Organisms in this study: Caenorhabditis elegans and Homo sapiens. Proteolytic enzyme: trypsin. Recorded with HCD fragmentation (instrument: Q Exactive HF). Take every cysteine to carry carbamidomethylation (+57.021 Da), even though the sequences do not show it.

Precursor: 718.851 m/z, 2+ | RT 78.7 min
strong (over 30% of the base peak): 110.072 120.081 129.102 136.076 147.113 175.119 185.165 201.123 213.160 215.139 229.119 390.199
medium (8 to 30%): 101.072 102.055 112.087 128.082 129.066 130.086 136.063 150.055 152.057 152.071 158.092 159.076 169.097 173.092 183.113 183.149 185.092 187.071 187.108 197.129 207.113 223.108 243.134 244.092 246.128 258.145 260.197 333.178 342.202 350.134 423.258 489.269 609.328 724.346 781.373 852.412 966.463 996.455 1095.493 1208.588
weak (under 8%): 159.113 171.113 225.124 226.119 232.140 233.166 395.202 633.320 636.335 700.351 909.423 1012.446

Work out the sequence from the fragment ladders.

Precursor (2+) at m/z 718.851: neutral mass 1435.687 Da.

y ions, from the C-terminus, starting at water plus a proton (19.018):
y1 147.113: +128.095 = K
y2 260.197: +113.084 = L/I
y3 423.258: +163.061 = Y
y 609.328: +186.070 = possibly W, or A + D, or E + G (order not shown)
y 724.346: +115.018 = perhaps D
y 781.373: +57.027 = G
y 852.412: +71.039 = A
y 966.463: +114.051 = N
y 1095.493: +129.030 = E
y 1208.588: +113.095 = L/I
Subtracting the last y ion from MH+: 228.11 = possibly D + L/I, or E + V, or M + P (order not shown)

Beginning at a proton (1.007), read the b ions from the N-terminus:
b2 229.119: +228.112 = possibly D + L/I, or E + V, or M + P (order not shown)
b3 342.202: +113.083 = L/I

These steps get as far as {228.112}LENAG{115.018}{186.070}YLK, leaving the gaps open. Any L could be I.

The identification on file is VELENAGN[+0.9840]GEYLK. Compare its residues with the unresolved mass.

228.112: VE, 228.111 by calculation
115.018: N[+0.9840], 115.027 by calculation
186.070: GE, 186.064 by calculation
Calculated mass 1435.683 Da; observed 1435.687 Da.

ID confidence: confident, 99%
Peak annotations: y1 at 147.113, y2 at 260.197, y3 at 423.258, y5 at 609.328, y6 at 724.346, y7 at 781.373, y8 at 852.412, y9 at 966.463, y10 at 1095.493, y11 at 1208.588, b2 at 229.119, b3 at 342.202, y1-H2O at 129.102, y1-NH3 at 130.086, a2 at 201.123, internal AGN[+0.9840] at 244.092, internal GEY at 350.134, imm. E at 102.055, imm. Y at 136.076